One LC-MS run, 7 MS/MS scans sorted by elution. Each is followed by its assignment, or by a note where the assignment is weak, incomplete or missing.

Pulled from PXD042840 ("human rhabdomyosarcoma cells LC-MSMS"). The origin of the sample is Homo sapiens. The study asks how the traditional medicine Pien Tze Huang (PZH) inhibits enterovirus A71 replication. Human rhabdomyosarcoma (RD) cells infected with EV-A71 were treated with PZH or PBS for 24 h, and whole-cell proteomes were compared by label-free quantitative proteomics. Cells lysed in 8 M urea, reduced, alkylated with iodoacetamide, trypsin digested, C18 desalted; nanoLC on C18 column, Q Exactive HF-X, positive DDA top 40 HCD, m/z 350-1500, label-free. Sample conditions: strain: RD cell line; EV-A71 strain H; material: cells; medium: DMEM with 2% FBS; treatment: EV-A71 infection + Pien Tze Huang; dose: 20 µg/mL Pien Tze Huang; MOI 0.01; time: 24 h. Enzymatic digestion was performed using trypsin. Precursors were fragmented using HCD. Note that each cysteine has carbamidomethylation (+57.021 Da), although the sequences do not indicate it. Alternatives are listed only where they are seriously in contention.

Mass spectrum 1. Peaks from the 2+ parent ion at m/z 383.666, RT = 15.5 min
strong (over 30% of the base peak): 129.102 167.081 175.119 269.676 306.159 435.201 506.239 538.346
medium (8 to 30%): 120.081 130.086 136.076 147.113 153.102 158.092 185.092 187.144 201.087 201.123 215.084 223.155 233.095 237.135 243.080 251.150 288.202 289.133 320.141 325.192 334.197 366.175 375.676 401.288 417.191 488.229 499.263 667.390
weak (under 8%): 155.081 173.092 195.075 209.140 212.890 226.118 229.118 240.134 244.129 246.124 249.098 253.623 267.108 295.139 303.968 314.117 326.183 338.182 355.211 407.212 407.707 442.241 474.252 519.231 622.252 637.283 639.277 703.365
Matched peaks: none
Call: unassigned

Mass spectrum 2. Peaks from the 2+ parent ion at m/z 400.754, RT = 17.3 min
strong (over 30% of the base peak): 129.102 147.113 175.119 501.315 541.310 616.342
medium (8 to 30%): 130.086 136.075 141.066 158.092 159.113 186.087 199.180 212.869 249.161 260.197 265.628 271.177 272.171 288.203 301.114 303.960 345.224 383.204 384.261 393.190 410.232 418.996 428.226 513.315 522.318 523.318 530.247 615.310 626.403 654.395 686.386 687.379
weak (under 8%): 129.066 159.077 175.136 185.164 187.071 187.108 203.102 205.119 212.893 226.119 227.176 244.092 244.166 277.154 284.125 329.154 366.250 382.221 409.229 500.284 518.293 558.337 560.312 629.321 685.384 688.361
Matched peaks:
mz,ion
147.113,y1+
260.197,y2+
329.154,b3+
428.226,b4+
541.310,b5+
654.395,b6+
129.102,y1-H2O+
130.086,y1-NH3+
513.315,a5+
626.403,a6+
Call: GRDVILK
Estimated confidence: 50%

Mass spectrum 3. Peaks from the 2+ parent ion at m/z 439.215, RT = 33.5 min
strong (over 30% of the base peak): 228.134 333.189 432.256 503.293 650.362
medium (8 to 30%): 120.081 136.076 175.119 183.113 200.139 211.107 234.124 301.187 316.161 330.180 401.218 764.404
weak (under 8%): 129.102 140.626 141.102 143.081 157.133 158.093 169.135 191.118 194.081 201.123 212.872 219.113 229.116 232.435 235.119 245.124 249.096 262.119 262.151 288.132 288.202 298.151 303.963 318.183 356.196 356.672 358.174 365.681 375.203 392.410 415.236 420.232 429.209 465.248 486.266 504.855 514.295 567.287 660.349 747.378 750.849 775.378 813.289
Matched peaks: none
Call: none found
Several fragments fit a peptide of similar m/z: LNFAVASR, 2+, precursor 439.25. Ions: y1+ 175.119, b2+ 228.134, y2+ 262.151, y3+ 333.189, b3+ 375.203, y4+ 432.256, y5+ 503.293, y6+ 650.362, y7+ 764.404

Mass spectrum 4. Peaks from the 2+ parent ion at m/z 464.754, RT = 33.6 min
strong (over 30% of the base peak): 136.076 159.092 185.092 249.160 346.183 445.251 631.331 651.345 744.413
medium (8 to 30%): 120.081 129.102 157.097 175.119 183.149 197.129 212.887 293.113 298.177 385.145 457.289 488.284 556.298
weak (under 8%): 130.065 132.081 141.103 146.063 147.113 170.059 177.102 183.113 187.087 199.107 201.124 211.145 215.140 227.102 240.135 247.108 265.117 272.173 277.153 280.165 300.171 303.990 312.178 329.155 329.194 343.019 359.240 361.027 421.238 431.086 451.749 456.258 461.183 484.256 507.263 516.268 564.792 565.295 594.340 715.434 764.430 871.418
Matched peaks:
mz,ion
175.119,y1+
359.240,y3+
488.284,y4+
651.345,y5+
764.430,y6+
277.153,b2+
249.160,a2+
136.076,immonium Y
Call: YLYEIAR picked at isotope +1
Estimated confidence: 75%

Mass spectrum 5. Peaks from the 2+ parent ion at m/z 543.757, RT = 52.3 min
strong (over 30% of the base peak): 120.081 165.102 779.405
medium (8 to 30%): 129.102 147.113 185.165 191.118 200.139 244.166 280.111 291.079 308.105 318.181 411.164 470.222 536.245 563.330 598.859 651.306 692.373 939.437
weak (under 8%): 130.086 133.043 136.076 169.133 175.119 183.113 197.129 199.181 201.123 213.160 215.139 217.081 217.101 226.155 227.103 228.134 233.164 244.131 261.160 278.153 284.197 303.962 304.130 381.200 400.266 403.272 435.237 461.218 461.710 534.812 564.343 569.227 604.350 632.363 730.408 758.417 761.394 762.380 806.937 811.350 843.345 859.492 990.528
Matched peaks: none
Call: no reliable match

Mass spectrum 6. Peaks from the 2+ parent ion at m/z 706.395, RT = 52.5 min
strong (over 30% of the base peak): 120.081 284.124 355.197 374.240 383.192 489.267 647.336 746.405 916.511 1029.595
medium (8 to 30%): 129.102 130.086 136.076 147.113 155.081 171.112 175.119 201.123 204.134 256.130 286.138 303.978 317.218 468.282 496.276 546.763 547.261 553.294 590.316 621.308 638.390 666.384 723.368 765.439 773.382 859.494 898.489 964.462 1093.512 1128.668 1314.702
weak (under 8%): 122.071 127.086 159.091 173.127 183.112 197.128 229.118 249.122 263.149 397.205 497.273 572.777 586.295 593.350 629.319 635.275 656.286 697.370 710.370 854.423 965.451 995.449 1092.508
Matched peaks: none
Call: not identified

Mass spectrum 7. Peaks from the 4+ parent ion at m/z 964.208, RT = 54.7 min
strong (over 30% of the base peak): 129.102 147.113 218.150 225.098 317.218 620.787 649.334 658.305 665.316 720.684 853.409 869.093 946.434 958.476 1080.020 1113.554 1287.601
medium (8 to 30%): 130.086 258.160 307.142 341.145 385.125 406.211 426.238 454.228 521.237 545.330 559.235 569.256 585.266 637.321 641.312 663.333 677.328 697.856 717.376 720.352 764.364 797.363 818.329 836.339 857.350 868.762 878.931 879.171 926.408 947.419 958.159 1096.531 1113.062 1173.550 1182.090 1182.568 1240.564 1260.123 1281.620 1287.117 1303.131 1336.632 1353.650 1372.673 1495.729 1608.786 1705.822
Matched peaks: none
Call: no reliable match
Several fragments fit a peptide of similar m/z: WVGGQHPCFIIAEIGQNHQGDLDVAK, 3+, precursor 963.81. Ions: y1+ 147.113, y2+ 218.150, y3+ 317.218, y5+ 545.330, b6+ 665.316, y7+ 717.376, y10+ 1096.531, y12+ 1281.620